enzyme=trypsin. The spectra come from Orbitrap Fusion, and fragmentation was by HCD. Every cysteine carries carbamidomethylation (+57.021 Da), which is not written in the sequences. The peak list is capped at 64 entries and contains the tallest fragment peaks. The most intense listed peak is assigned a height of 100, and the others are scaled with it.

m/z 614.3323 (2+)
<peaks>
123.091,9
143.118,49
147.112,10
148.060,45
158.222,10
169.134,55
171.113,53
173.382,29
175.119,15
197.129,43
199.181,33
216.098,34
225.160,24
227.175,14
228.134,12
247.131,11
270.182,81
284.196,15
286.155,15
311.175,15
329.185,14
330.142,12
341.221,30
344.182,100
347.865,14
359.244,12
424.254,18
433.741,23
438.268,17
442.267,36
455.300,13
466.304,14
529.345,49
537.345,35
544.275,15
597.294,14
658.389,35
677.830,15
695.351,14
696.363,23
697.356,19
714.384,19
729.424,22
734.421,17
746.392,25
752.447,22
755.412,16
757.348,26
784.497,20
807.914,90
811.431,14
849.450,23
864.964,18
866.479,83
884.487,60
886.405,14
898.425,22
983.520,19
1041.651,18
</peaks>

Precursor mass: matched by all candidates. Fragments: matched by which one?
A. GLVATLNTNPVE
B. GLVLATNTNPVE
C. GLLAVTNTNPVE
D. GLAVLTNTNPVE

A - GLVATLNTNPVE. Matching b and y ions: 8 for A, 6 for B, 6 for C and 6 for D.

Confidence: 0.99
Matched peaks: 143.118 [a2], 148.060 [y1], 171.113 [b2], 247.131 [y2], 270.182 [b3], 284.196 [LVA internal], 329.185 [TLN internal], 330.142 [NTN internal], 341.221 [b4], 344.182 [y3], 424.254 [b5-H2O], 442.267 [b5], 537.345 [b6-H2O], 866.479 [b9-H2O], 884.487 [b9]
Probably co-isolated: LLADRGELDEAEGILAR/3 at m/z 614.33, with 175.119 [y1], 227.175 [b2], 359.244 [y3], 529.345 [y5], 658.389 [y6], 729.424 [y7], 983.520 [b9]